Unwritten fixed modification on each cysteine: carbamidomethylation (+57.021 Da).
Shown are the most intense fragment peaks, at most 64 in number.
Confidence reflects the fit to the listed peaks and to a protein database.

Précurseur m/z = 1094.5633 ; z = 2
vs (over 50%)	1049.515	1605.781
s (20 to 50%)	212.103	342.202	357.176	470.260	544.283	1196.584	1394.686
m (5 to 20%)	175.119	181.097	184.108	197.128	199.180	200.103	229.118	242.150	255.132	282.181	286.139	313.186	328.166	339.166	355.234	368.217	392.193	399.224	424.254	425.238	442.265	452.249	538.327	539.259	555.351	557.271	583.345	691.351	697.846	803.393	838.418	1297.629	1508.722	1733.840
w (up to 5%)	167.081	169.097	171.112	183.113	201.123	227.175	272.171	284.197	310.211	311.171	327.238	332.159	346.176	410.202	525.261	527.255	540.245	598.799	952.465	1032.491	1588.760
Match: LDLIGAPNPTFPNFFPNSAR
Match confidence: 0.99
Alternative assignments: -
Modified residues: none
Elemental formula: C102H150N26O28
Precursor error: +0.3 ppm
Explained intensity: 72%
Cleavages seen: 14 of 19
Source protein: Glutaminyl-peptide cyclotransferase (QPCT, Q16769)
Protein positions: 247-266
Residues the ladder does not order: L1-D2, G5-A6, P16-A19
Identified fragments: 169.097 (int. AP) | 171.112 (int. IG) | 175.119 (y1+) | 184.108 (int. PN-CO) | 199.180 (int. LI-CO) | 201.123 (a2+) | 212.103 (int. PN) | 227.175 (int. LI) | 229.118 (b2+) | 242.150 (int. IGA) | 284.197 (int. LIG) | 328.166 (int. PTF-H2O) | 342.202 (b3+) | 346.176 (int. PTF) | 355.234 (int. LIGA) | 399.224 (int. DLIG) | 410.202 (int. PNPT) | 527.255 (y5-NH3+) | 544.283 (y5+) | 555.351 (a6+) | 557.271 (int. PNPTF) | 583.345 (b6+) | 598.799 (y10++) | 691.351 (y6+) | 697.846 (y12++) | 803.393 (y14++) | 838.418 (y7+) | 952.465 (y8+) | 1032.491 (y9-NH3+) | 1049.515 (y9+) | 1196.584 (y10+) | 1297.629 (y11+) | 1394.686 (y12+) | 1508.722 (y13+) | 1588.760 (y14-NH3+) | 1605.781 (y14+) | 1733.840 (y16+)

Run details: The sample was prepared from Homo sapiens. Experimental condition: material: urine; clinical group: healthy; extract: protein fraction (ultrafiltration retentate, digested); fraction: fraction 3-5; method: LC-MS/MS, Q Exactive. Fragment ions were generated by HCD.